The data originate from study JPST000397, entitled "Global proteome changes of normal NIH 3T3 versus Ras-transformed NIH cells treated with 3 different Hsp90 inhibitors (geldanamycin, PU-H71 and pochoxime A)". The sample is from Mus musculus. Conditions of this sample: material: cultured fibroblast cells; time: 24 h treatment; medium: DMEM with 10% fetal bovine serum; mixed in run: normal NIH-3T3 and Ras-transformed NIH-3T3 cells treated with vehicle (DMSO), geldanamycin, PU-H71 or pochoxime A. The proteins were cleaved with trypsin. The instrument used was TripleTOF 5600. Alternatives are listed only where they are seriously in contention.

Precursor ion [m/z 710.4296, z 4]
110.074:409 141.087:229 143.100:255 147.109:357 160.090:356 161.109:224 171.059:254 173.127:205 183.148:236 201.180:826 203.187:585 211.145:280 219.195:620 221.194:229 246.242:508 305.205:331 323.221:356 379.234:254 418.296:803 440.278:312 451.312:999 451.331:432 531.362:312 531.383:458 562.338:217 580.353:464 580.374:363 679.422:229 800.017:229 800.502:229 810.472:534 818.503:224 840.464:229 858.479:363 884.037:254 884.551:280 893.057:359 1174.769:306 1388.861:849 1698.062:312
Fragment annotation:
| m/z | ion |
|---|---|
| 451.312 | y1 +K[+304.2054] |
| 580.353 | y2 +E |
| 679.422 | y3 +V |
| 810.472 | y4 +M |
| 418.296 | b1 +[+304.2054]-I |
| 531.383 | b2 +L |
| 1174.769 | b5 +PNK[+304.2054] |
| 1388.861 | b7 +VD |
| 800.017 | b9²⁺ +PL |
| 1698.062 | b10 +V |
| 893.057 | b11²⁺ +S |
| 562.338 | y2-H2O |
| 884.037 | b11-H2O²⁺ |
| 884.551 | b11-NH3²⁺ |
Top hit: [+304.2054]-ILPNK[+304.2054]VDPLVSLMMVEK[+304.2054], secure, 99%
Mods: an iTRAQ 8-plex tag on the N-terminus, an iTRAQ 8-plex tag on K5 and an iTRAQ 8-plex tag on K17 | Error: +0.1 ppm | Explained intensity: 41% | Backbone bonds with an ion: 11 of 16 | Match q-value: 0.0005 | Residues whose order the peaks leave open: P3-K5, V6-D7, P8-L9, L12-M13